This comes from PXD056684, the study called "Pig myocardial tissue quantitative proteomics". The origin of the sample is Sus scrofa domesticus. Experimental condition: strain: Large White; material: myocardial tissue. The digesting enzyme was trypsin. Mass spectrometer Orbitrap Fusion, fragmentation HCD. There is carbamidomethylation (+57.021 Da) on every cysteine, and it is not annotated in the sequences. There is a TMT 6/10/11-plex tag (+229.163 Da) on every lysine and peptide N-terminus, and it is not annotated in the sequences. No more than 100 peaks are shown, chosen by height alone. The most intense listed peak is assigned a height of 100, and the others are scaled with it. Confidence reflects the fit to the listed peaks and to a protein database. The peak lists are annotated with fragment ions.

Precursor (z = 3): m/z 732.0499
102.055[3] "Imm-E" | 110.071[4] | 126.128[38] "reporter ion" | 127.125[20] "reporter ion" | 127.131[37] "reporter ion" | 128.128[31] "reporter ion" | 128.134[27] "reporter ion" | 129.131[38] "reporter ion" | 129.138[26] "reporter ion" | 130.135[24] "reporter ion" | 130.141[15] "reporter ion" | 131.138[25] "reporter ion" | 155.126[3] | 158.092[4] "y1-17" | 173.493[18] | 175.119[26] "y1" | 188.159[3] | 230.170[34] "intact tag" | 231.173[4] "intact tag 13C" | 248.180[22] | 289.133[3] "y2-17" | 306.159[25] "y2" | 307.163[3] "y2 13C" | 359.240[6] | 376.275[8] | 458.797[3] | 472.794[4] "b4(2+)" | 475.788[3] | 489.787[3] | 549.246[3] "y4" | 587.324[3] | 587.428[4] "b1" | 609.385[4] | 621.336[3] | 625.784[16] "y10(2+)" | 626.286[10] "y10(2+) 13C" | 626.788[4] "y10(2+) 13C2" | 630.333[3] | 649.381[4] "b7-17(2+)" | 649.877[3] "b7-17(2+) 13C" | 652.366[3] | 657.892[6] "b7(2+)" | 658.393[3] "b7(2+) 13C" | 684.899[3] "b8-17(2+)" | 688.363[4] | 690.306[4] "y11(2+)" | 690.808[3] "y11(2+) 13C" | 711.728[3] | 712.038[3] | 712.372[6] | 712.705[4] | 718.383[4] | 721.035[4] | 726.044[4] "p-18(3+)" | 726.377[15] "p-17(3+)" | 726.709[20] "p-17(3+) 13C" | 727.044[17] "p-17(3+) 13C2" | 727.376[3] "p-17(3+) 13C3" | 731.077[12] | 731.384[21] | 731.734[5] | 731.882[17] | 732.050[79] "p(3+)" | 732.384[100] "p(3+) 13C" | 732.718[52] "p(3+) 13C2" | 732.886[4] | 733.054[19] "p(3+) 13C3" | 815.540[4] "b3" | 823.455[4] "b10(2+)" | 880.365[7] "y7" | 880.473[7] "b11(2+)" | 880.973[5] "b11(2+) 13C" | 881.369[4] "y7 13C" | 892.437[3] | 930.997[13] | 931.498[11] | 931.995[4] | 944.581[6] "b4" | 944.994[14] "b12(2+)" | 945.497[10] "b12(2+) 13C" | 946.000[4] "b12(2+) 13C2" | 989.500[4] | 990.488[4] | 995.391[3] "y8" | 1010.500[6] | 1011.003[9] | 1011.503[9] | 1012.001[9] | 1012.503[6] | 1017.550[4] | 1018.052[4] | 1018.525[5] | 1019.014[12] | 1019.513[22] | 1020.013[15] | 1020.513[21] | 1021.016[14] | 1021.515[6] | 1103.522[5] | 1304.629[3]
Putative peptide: KVEEVRDAMENEMR
Chance of being right: 0.99
Not ruled out: nothing close
Modifications: only the fixed ones | Formula: C85[13C]8H158N24[15N]2O30S2 | Mass error: -0.4 ppm | Explained intensity: 69% | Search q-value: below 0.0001 | Order not shown by the fragments: V2-E3, V5-R6, A8-E10